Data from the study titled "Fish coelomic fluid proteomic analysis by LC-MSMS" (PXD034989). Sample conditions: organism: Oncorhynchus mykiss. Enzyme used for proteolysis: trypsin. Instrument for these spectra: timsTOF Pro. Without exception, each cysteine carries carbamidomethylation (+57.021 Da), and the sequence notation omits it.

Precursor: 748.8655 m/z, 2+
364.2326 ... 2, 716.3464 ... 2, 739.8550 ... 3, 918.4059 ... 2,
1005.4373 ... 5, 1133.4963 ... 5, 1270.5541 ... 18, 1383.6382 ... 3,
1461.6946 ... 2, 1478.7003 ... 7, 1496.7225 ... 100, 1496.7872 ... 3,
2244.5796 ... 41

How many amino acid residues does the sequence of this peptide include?
It contains 12 residues.

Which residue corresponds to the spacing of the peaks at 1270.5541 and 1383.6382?
The spacing of 113.0841 matches leucine or isoleucine (L/I), whose residue mass is 113.0841.

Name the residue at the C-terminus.
R, arginine.

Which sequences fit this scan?
  LLHQSSDQEFHR, very strong, 99%

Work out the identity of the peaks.
b3 (364.23) | y5 (716.35) | prec-H2O++ (739.86) | y7 (918.41) | y8 (1005.44) | y9 (1133.50) | y10 (1270.55) | y11 (1383.64) | prec (1496.72)